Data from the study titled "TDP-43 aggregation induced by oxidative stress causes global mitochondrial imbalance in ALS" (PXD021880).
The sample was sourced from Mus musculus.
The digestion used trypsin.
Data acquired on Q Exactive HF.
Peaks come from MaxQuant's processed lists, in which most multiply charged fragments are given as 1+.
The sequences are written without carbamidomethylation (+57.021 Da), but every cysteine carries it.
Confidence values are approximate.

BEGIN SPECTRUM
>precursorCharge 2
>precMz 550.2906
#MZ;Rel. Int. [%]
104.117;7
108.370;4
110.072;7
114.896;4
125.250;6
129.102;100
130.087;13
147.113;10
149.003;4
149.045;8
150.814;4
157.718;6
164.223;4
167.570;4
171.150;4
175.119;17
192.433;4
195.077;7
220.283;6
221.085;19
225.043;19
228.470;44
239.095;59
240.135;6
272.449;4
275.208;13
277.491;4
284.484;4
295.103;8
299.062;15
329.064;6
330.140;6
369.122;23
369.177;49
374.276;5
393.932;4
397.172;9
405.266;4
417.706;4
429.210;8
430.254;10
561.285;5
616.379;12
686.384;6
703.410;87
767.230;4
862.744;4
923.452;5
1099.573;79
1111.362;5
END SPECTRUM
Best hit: [Gln->pyro-Glu]-QEGVSNQVKK 99%
Mods: cyclisation to pyroglutamate on the N-terminus
Elemental formula: C46H78N14O17
Mass error: -0.3 ppm
Matched intensity: 54%
From protein: Ribosome-binding protein 1 (Rrbp1, Q99PL5)
Organism: Mus musculus
Residues whose order the peaks leave open: Q1-E2, G3-V4, N6-Q7
Ions assigned: y1-H2O+ 129.102; y6+ 703.410; prec+ 1099.573; a4+ 369.177; y2+ 275.208; y1-NH3+ 130.087; y5+ 616.379; y1+ 147.113; y8++ 430.254; b4+ 397.172; internal-VSNQ 429.210; y6-NH3+ 686.384; internal-SNQ 330.140; y3+ 374.276